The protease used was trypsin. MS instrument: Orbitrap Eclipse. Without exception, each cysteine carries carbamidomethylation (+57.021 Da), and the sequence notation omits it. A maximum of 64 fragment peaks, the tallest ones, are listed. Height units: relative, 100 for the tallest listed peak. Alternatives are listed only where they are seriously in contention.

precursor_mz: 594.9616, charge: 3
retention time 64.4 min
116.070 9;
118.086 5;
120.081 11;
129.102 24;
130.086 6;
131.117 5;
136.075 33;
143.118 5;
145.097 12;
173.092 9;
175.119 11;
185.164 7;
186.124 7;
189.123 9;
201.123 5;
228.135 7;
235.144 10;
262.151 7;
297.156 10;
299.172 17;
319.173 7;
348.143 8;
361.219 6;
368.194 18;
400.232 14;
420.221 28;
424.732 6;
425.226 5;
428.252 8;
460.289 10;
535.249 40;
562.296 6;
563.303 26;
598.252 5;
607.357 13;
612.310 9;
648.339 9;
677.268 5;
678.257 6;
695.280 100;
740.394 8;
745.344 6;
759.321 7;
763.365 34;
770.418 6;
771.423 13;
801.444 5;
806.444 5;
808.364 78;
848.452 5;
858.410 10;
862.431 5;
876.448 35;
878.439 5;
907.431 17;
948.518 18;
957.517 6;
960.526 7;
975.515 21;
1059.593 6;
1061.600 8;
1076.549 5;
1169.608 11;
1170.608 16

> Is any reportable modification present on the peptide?
The answer is no.

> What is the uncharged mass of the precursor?
(m/z − 1.00728) × 3 = 1781.863 Da.

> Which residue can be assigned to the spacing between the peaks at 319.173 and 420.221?
Between the peaks lies a gap of 101.048, matching threonine (T), for which the residue mass is 101.048.

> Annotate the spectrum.
695.280: y6
808.364: y7
535.249: y5
876.448: b8
763.365: b7
136.075: Y immonium
420.221: y4
975.515: b9
907.431: y8
175.119: y1
297.156: b3-H2O
648.339: b6
348.143: y6++
428.252: b4
319.173: y3
186.124: b2
678.257: y6-NH3
848.452: a8
677.268: y6-H2O

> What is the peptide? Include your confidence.
GKELGYDIVLCDTSGR
Match confidence: 99%
Likely co-fragmented peptide: TAIQAKPDSVYFVVSR [z=3] - b2 173.092, y2 262.151, y3 361.219, y4 460.289, y5 607.357, y6 770.418